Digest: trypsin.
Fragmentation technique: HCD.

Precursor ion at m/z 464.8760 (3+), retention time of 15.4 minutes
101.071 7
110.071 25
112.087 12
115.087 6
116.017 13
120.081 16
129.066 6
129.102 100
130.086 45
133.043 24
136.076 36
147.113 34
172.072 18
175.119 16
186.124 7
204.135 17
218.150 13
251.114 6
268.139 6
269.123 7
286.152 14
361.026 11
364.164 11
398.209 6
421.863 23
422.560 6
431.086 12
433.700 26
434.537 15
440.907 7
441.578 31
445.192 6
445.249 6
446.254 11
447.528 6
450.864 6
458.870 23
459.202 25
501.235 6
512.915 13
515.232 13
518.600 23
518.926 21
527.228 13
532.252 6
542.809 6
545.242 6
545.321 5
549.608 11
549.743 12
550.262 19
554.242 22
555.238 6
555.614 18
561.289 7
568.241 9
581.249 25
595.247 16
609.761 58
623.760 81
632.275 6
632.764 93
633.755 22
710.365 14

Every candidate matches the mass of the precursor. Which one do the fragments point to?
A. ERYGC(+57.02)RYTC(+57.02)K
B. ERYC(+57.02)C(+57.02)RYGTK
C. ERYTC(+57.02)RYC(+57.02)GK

The peptide is ERYTC(+57.02)RYC(+57.02)GK (C).

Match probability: 99%
Interpreted peaks:
147.113: y1
204.135: y2
364.164: y3
527.228: y4
554.242: y8(2+)
421.863: y9(3+)
286.152: b2
550.262: b4
433.700: b6(2+)
515.232: b7(2+)
595.247: b8(2+)
623.760: b9(2+)
129.102: y1-18
130.086: y1-17
186.124: y2-18
268.139: b2-18
269.123: b2-17
532.252: b4-18
458.870: parent-18(3+)
459.202: parent-17(3+)
581.249: int. RYTC(+57.02)
112.087: imm. R-17
133.043: imm. C(cam)
136.076: imm. Y